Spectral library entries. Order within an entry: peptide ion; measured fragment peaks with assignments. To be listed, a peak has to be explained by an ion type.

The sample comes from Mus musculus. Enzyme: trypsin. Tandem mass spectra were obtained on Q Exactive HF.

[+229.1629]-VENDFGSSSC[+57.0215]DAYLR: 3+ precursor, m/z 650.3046
102.056 38 imm(E)
120.081 979 imm(F)
133.043 58 imm(C(cam))
136.076 92 imm(Y)
145.061 23 int(GS)
147.077 34 int(SS-CO)
157.061 57 int(SS-H2O)
158.093 47 y1-NH3
175.072 24 int(SS)
175.119 267 y1
230.170 266 cleaved tag
235.108 49 int(AY)
248.070 24 int(SC[+57.0215])
271.177 74 y2-NH3
276.065 42 int(C[+57.0215]D)
288.203 77 y2
301.244 95 a1
329.239 185 b1
347.102 72 int(C[+57.0215]DA)
350.135 22 int(DAY)
363.097 41 int(SC[+57.0215]D)
430.286 33 a2
434.135 31 int(SC[+57.0215]DA)
434.240 32 y3-NH3
451.267 79 y3
458.282 188 b2
522.304 303 y4
544.329 30 a3
572.325 177 b3
637.331 156 y5
670.327 42 b4-NH3
687.352 999 b4
797.362 118 y6
806.425 39 a5
834.420 59 b5
884.394 108 y7
891.443 76 b6
960.467 23 b7-H2O
971.428 71 y8
1058.457 30 y9
1115.480 65 y10
Confidence: 99%

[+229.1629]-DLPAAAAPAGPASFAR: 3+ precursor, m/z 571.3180
112.087 28 imm(R-NH3)
120.081 72 imm(F)
141.102 336 int(PA-CO)
155.082 72 int(GP)
158.093 43 y1-NH3
169.097 271 int(PA)
175.119 195 y1
226.119 197 int(PAG)
229.130 63 y2-NH3
230.170 131 cleaved tag
238.118 40 int(PAS-H2O)
240.135 51 int(PAA)
246.156 42 y2
256.129 46 int(PAS)
297.156 28 int(APAG)
311.171 30 int(PAAA)
313.151 24 int(GPAS)
324.677 30 y6²⁺
345.197 402 b1
376.198 36 y3-NH3
393.226 30 y3
394.208 39 int(PAGPA)
430.287 158 a2
437.233 29 y9²⁺
458.282 612 b2
463.231 36 y4-NH3
480.257 93 y4
551.295 104 y5
555.335 123 b3
598.378 147 a4
626.372 999 b4
631.315 35 y6-NH3
648.347 172 y6
669.415 181 a5
688.343 48 y7-NH3
697.409 854 b5
705.369 345 y7
740.453 55 a6
768.447 290 b6
776.407 345 y8
839.482 81 b7
855.447 39 y9-H2O
856.440 45 y9-NH3
873.459 508 y9
944.494 24 y10
Confidence: 99%